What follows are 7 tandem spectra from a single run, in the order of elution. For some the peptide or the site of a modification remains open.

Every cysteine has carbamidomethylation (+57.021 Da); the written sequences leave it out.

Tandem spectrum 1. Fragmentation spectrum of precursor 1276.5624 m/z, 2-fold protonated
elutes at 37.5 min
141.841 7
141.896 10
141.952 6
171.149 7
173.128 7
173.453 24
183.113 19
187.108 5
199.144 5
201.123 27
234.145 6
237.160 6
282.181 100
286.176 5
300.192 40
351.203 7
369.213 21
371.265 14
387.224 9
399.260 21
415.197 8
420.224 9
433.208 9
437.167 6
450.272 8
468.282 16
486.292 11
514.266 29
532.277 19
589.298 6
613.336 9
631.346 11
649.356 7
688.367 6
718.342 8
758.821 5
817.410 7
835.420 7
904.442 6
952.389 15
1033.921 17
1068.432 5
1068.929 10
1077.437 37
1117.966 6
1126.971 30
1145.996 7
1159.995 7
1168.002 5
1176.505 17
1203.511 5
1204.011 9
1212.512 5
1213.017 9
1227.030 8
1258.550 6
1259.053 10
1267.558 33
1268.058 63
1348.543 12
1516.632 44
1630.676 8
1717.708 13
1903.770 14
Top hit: unidentified

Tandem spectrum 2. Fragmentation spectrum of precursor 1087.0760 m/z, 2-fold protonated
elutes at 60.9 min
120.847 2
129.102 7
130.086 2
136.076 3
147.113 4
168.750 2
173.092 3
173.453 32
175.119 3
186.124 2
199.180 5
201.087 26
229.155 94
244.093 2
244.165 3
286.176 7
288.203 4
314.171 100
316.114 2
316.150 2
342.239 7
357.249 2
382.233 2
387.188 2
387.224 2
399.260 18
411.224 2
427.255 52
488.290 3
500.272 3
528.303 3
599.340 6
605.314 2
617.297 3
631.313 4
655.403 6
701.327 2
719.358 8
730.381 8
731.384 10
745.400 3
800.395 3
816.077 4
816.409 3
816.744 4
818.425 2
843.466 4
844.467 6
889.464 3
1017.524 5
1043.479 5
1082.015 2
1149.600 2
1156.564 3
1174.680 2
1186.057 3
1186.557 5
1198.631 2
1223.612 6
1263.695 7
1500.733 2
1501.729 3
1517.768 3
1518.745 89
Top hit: unassigned

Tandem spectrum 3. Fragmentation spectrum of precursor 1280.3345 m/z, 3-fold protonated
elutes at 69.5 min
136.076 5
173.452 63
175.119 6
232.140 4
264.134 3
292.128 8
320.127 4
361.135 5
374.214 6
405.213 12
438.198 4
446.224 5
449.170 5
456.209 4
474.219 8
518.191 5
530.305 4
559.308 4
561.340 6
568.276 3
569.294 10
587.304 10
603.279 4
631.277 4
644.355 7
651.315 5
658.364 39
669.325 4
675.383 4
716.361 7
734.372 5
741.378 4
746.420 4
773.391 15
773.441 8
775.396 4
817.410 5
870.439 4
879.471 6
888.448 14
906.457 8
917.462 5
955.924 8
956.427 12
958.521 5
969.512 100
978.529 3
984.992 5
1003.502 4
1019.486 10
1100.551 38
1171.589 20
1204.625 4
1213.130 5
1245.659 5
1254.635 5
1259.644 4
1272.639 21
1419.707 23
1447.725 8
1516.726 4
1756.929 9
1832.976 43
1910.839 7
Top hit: unknown

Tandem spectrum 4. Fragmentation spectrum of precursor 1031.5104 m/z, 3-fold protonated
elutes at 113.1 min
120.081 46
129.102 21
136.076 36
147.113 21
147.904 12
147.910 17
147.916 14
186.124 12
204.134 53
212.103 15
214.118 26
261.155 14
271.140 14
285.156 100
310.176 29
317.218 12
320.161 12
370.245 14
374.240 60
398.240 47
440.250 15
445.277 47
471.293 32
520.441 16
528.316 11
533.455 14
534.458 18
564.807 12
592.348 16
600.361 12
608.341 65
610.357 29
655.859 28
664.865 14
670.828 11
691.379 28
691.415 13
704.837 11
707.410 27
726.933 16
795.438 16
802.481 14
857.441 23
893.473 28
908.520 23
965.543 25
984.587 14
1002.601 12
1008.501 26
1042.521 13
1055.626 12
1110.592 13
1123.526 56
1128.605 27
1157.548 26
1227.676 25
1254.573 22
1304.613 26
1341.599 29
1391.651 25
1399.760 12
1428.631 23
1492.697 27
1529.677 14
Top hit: none found

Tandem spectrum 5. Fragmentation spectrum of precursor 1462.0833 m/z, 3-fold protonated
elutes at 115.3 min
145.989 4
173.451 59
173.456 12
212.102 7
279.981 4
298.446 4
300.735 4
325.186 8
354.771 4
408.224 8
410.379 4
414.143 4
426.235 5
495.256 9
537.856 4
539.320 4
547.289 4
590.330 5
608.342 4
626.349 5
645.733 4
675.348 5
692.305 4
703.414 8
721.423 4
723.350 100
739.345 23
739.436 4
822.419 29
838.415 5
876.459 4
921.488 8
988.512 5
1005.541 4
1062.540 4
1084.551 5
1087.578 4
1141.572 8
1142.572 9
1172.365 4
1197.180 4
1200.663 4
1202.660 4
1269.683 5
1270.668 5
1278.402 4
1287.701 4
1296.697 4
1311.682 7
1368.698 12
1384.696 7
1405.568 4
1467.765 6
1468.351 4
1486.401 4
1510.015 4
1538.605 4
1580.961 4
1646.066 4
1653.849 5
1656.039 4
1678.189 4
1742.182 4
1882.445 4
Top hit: none found

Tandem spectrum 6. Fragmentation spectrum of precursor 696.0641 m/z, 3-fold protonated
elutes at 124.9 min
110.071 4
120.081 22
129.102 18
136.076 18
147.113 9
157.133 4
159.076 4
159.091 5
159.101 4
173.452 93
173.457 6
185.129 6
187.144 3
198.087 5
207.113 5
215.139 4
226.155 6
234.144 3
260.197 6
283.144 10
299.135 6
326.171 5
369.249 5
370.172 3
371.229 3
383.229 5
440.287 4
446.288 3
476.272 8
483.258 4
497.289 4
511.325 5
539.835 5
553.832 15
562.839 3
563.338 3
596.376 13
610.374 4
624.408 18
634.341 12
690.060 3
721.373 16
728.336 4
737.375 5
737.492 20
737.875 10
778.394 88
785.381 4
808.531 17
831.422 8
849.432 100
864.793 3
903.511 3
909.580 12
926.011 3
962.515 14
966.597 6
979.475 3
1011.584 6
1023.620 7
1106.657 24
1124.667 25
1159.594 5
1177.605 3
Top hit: no reliable match

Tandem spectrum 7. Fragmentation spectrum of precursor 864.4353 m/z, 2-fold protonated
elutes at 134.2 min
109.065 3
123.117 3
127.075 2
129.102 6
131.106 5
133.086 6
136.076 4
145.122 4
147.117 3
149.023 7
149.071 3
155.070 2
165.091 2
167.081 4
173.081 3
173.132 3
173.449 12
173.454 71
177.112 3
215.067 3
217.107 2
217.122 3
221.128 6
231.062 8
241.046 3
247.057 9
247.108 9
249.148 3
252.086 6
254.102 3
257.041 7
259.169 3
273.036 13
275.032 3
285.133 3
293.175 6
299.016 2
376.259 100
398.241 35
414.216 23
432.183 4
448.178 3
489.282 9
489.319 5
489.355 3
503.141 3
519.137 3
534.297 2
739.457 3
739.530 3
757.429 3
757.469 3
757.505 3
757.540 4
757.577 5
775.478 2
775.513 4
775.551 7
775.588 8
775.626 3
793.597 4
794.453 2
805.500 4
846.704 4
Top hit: no peptide assigned

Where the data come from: Species in the dataset: Sulfurospirillum multivorans and Sulfurospirillum cavolei NBRC 109482. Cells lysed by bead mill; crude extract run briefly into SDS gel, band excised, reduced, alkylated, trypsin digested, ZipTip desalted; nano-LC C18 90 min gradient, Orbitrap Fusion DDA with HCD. Conditions of this sample: material: cells; extract: crude extract, short SDS gel cleanup. Proteins were subjected to digestion with trypsin. Mass spectrometer Orbitrap Fusion, fragmentation HCD.